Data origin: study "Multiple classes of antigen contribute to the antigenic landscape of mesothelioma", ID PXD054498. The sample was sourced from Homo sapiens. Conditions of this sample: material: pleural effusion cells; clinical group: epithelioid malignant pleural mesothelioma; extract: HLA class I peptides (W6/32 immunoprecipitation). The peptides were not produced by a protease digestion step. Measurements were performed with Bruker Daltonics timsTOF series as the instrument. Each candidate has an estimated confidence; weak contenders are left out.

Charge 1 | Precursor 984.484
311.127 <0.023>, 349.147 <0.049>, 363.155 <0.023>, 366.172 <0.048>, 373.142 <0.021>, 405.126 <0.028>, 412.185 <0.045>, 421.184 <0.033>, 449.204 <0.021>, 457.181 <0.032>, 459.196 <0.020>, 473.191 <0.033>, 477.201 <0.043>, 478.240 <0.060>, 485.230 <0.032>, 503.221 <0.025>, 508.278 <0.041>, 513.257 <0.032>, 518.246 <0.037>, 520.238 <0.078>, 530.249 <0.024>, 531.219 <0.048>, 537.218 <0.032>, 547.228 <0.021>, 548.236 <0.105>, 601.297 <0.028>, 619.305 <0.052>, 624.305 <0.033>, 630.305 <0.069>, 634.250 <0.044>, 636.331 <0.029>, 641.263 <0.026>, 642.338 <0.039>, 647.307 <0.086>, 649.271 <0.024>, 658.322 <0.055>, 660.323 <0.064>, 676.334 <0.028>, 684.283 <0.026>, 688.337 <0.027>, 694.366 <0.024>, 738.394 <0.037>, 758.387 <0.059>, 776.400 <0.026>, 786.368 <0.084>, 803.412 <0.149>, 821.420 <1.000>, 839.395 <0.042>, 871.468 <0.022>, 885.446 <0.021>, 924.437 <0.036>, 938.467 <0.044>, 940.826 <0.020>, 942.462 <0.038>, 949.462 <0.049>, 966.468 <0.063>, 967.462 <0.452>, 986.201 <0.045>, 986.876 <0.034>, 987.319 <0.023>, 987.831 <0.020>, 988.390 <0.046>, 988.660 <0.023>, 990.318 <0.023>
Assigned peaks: 508.278 y(4), 636.331 y(5) +Q, 349.147 b(4), 477.201 b(5) +Q, 548.236 b(6) +A, 647.307 b(7) +V, 803.412 b(8) +R, 619.305 y(5)-NH3, 676.334 y(6)-NH3, 839.395 y(7)-NH3, 459.196 b(5)-H2O, 531.219 b(6)-NH3, 786.368 b(8)-NH3, 449.204 a(5), 520.238 a(6), 966.468 precursor-H2O, 967.462 precursor-NH3
Peptide call: GAYGQAVRY
Certainty: 0.99
Explained intensity: 35% | Residues whose order the peaks leave open: G1-G4